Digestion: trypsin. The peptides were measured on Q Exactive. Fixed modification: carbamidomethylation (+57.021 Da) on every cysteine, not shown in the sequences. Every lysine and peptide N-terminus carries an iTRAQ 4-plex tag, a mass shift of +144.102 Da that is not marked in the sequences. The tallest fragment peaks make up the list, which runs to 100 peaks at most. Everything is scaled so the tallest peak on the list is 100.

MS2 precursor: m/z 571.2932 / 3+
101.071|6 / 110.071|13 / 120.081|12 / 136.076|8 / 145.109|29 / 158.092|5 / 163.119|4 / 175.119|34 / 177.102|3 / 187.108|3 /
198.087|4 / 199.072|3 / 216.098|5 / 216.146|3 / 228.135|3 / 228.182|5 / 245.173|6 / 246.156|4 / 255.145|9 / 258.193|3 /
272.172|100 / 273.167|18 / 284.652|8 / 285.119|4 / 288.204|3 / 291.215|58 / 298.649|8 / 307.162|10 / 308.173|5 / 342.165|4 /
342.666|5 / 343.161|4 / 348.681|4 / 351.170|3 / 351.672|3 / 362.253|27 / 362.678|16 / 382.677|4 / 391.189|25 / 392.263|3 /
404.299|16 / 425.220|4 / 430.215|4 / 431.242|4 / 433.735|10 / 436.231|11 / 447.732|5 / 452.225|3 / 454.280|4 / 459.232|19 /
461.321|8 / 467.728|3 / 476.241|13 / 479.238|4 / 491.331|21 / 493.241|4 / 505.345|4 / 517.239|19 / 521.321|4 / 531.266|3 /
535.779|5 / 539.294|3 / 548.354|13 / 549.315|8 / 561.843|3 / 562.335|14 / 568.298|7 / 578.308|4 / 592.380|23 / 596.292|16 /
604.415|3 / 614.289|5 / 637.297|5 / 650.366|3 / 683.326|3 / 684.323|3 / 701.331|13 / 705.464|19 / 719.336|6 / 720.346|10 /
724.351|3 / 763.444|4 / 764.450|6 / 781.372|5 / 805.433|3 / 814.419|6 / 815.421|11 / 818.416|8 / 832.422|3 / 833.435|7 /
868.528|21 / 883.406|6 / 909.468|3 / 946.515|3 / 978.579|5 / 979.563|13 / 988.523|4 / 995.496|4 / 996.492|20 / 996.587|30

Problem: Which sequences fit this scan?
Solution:
1. ANEHQGIGFLNDPR [99%]

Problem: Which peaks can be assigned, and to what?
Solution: 175.119 is y1, 272.172 is y2, 818.416 is y7, 988.523 is y9, 216.146 is b1, 459.232 is b3, 596.292 is b4, 298.649 is b4++, 724.351 is b5, 362.678 is b5++, 781.372 is b6, 391.189 is b6++, 447.732 is b7++, 476.241 is b8++, 158.092 is y1-NH3, 255.145 is y2-NH3, 683.326 is y12-NH3++, 382.677 is b6-NH3++, 467.728 is b8-NH3++, 431.242 is a3, 568.298 is a4, 228.135 is internal-GIG, 343.161 is internal-LND, 436.231 is internal-HQGI, 101.071 is immonium Q, 110.071 is immonium H, 120.081 is immonium F, 145.109 is cleaved tag

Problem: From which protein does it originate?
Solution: Regulator of nonsense transcripts 1 (Upf1, Q9EPU0), residues 850 to 863.